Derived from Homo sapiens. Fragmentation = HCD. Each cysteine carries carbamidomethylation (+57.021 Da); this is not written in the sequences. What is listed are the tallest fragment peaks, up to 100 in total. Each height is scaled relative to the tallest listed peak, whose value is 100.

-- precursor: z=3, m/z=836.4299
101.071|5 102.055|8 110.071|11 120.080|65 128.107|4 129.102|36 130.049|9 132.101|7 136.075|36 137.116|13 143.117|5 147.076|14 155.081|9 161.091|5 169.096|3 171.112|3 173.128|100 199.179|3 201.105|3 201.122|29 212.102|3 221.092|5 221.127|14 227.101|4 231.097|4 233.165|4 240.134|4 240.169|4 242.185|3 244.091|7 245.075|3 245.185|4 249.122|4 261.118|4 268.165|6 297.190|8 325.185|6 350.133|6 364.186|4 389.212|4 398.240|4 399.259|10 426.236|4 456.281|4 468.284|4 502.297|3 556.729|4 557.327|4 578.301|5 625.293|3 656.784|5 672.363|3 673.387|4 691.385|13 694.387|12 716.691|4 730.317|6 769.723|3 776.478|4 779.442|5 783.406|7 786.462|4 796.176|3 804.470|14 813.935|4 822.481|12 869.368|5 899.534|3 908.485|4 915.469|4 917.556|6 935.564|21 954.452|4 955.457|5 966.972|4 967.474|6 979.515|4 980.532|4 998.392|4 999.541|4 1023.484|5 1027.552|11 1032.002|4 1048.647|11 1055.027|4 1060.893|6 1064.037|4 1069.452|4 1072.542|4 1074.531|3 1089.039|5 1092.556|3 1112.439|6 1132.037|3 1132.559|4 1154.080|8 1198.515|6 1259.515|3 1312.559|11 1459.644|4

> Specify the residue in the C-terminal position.
Leucine or isoleucine, L/I.

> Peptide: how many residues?
The peptide has 22 residues.

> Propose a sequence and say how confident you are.
SIYGEKFEDENFILKHTGPGIL
P(correct): 0.99

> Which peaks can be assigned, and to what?
- 102.055: Imm-E
- 110.071: Imm-H
- 120.080: Imm-F
- 132.101: y(1)
- 136.075: Imm-Y
- 143.117: GI-CO internal
- 155.081: GP internal
- 171.112: GI internal
- 173.128: a(2)
- 201.122: b(2)
- 212.102: GPG internal
- 221.092: YG internal
- 242.185: LK internal
- 244.091: EN internal
- 245.075: ED internal
- 245.185: y(2)
- 268.165: PGI internal
- 325.185: GPGI internal
- 350.133: YGE internal
- 364.186: b(3)
- 399.259: y(4)
- 456.281: y(5)
- 468.284: y(9)^2+
- 557.327: y(6)
- 656.784: b(11)^2+
- 694.387: y(7)
- 730.317: b(12)^2+
- 769.723: y(20)^3+
- 804.470: y(8)-H2O
- 822.481: y(8)
- 915.469: y(16)^2+
- 917.556: y(9)-H2O
- 935.564: y(9)
- 954.452: b(8)
- 955.457: b(8) isotope
- 966.972: b(16)-H2O^2+
- 967.474: b(16)-NH3^2+
- 979.515: y(17)^2+
- 1048.647: y(10)
- 1055.027: b(18)^2+
- 1064.037: y(19)-NH3^2+
- 1072.542: y(19)^2+
- 1132.037: b(20)^2+
- 1154.080: y(20)^2+
- 1198.515: b(10)
- 1312.559: b(11)
- 1459.644: b(12)